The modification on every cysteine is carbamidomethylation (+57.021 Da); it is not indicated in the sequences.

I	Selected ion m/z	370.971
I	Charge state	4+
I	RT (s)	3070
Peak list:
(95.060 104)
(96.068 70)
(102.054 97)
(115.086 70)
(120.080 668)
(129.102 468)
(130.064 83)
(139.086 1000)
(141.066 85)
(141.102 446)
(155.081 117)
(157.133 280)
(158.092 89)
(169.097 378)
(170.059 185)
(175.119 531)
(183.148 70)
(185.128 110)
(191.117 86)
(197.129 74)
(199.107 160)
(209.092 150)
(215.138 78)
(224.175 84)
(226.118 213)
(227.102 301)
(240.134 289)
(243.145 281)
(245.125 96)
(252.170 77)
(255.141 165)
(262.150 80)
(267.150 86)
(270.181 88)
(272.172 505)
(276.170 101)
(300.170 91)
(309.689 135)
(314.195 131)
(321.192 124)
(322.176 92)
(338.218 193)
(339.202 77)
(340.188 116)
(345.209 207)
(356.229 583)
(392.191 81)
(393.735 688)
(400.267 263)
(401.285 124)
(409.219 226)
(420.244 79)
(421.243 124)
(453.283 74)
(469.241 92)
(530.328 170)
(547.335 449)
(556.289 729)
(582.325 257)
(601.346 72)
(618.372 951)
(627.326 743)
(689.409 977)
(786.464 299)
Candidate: NKIPELPAAFKPR
Est. probability: 0.95
Modifications: none | Chemical formula: C69H113N19O17 | Calculated mass: 1479.8562 Da | Explained intensity: 61% | Bond coverage: 11 of 12 | From protein: Rhoptry neck protein RON8 (RON8, S8F1T4) | Organism: Toxoplasma gondii | Observed mass: 1479.855 Da | Residues the ladder does not order: N1-K2
Peaks accounted for:
102.054	Imm-E
120.080	Imm-F
141.102	internal-PA-CO
158.092	y1-NH3
169.097	internal-PA
175.119	y1
199.107	internal-PE-CO
209.092	internal-PE-H2O
226.118	b2-NH3
227.102	internal-PE
240.134	internal-PAA
243.145	b2
272.172	y2
276.170	internal-FK
309.689	y5^2
322.176	internal-IPE-H2O
338.218	b3-H2O
339.202	b3-NH3
340.188	internal-IPE
345.209	y6^2
356.229	b3
393.735	y7^2
400.267	y3
453.283	b4
547.335	y4
582.325	b5
601.346	y5-NH3
618.372	y5
689.409	y6
786.464	y7

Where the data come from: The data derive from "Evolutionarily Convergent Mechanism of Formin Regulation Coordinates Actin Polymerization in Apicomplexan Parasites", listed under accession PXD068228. Taxon: Toxoplasma gondii ME49. Sample conditions: strain: ME49; extract: in-gel tryptic digest. Digested with trypsin. Recorded on Orbitrap Eclipse.